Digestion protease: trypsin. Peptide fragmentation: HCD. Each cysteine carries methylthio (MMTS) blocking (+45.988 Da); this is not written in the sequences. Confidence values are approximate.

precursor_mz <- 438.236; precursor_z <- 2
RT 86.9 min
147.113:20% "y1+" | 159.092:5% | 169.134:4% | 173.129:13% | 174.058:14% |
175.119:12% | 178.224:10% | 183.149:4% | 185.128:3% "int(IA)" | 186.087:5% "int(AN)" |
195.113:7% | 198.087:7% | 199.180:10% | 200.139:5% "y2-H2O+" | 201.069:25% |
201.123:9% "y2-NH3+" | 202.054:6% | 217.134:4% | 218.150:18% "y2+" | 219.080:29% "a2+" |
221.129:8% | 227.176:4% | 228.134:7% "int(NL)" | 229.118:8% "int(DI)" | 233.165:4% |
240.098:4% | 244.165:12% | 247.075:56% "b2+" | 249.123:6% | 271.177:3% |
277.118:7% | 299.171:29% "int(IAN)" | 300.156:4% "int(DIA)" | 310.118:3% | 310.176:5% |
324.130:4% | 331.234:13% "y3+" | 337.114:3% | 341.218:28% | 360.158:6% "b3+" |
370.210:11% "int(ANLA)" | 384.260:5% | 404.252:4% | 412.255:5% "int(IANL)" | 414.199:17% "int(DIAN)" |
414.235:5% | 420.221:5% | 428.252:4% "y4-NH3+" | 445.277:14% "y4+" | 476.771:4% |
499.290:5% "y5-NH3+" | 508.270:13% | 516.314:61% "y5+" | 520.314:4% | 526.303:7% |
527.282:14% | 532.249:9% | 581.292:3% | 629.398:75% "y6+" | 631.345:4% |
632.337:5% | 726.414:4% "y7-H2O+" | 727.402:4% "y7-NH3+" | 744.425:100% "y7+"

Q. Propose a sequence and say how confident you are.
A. MDIANLAK
How sure: 0.99

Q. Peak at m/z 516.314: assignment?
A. m/z 516.314 is due to y5+, that is, the last 5 residues (ANLAK), charge 1+.